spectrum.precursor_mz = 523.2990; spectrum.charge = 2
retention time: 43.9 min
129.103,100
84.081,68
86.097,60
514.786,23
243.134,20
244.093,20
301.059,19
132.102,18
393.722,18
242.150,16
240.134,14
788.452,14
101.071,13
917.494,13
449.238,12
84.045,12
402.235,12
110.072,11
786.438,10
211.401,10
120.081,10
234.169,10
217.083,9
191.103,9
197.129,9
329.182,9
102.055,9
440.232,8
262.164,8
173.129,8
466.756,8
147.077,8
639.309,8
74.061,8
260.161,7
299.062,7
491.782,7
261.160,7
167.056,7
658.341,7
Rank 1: KEAKLTDQL
Estimated confidence: 75%
Also possible: KEVDVSKQL 20%
Different peptides fit this precursor.
Peak identities (first sequence): y1 at 132.102 | y2 at 260.161 | y7 at 788.452 | y8 at 917.494 | b3 at 329.182 | b7 at 786.438 | b7(2+) at 393.722 | y2-H2O at 242.150 | y2-NH3 at 243.134 | b2-H2O at 240.134 | b8-NH3(2+) at 449.238 | prec-NH3(2+) at 514.786 | Imm-T at 74.061 | Imm-E-H2O at 84.045 | Imm-K-NH3 at 84.081 | Imm-L/I at 86.097 | Imm-Q at 101.071 | Imm-E at 102.055

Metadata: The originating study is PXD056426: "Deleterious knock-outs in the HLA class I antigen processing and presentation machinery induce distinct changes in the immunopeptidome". Sample origin: Homo sapiens. Sample details: strain: HAP1; material: cultured cells; extract: HLA class I immunopeptides (W6/32 immunoprecipitation). Data were acquired on peptides that had not been treated with a protease. Instrument: Q Exactive HF; fragmentation: HCD.